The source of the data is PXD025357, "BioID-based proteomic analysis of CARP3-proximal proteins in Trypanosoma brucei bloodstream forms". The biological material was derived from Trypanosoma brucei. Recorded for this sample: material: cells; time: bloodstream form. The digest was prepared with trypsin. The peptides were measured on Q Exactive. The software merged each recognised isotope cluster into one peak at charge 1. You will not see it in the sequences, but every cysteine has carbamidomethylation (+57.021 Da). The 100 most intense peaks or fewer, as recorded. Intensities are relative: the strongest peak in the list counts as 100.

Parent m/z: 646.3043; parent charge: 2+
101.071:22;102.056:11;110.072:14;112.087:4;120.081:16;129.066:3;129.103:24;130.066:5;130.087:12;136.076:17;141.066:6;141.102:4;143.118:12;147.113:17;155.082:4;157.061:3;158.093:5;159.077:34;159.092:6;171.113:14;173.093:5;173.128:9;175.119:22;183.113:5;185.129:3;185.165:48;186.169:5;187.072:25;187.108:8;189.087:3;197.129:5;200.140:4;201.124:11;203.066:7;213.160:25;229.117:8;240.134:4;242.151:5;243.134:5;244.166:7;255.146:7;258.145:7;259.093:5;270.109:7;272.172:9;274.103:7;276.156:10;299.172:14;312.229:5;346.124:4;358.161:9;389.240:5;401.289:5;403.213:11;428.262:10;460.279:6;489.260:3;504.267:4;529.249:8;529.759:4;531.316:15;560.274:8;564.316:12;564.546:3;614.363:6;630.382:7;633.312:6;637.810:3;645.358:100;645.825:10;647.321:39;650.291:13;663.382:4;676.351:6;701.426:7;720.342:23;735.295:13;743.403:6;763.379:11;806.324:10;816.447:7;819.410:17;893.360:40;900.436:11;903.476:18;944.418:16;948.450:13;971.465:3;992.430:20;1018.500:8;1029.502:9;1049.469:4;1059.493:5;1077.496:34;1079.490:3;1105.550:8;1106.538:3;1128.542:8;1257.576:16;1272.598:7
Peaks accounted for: 147.113 y(1) | 276.156 y(2) | 389.240 y(3) | 460.279 y(4) | 531.316 y(5) | 630.382 y(6) | 701.426 y(7) | 816.447 y(8) | 903.476 y(9) | 1018.500 y(10) | 1105.550 y(11) | 187.072 b(2) | 274.103 b(3) | 129.103 y(1)-H2O | 130.087 y(1)-NH3 | 258.145 y(2)-H2O | 159.077 a(2) | 102.056 imm(E)
Best candidate: DASDSDAVAAIEK, 99%
Modified residues: none
Chemical formula: C52H86N14O24
Explained intensity: 20%
Bonds covered: 11 of 12
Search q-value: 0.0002
Protein: Eukaryotic translation initiation factor 4E, putative (Tb11.18.0004, Q386T3)
Taxon: Trypanosoma brucei
Measured neutral mass: 1290.594 Da
Residues the ladder does not order: D1-A2